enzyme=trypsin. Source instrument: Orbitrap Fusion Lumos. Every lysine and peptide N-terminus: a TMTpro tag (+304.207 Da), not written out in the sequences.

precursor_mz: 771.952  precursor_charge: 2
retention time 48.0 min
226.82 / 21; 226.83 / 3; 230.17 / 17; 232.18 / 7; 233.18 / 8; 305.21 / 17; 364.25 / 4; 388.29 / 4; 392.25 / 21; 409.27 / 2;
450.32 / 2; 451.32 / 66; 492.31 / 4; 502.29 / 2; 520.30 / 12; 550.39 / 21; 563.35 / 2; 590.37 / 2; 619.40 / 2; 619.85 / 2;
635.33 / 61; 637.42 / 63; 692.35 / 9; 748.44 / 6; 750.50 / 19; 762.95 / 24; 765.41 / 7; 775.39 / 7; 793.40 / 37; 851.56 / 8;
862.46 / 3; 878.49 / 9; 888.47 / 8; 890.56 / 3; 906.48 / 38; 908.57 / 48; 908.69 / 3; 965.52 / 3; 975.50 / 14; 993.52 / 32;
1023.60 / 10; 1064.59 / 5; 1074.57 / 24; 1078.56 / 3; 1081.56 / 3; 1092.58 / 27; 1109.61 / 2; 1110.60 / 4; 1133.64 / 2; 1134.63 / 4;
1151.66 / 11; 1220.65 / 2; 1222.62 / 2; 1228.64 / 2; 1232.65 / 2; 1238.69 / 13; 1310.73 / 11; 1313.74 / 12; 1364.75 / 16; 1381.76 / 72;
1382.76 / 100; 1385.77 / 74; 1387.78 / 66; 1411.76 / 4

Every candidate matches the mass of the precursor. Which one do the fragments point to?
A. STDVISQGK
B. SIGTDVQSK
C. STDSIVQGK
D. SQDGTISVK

It is D, SQDGTISVK. b and y ions that find a matching peak: 4 for A, 4 for B, 4 for C and 16 for D.

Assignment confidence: high, 99%
Ions assigned:
305.21: intact tag
364.25: a(1)
392.25: b(1)
451.32: y(1)
492.31: a(2)
502.29: b(2)-18
520.30: b(2)
550.39: y(2)
619.40: y(3)-18
635.33: b(3)
637.42: y(3)
692.35: b(4)
750.50: y(4)
762.95: parent-18^2
765.41: a(5)
775.39: b(5)-18
793.40: b(5)
851.56: y(5)
878.49: a(6)
888.47: b(6)-18
890.56: y(6)-18
906.48: b(6)
908.57: y(6)
965.52: a(7)
975.50: b(7)-18
993.52: b(7)
1023.60: y(7)
1064.59: a(8)
1074.57: b(8)-18
1092.58: b(8)
1133.64: y(8)-18
1134.63: y(8)-17
1151.66: y(8)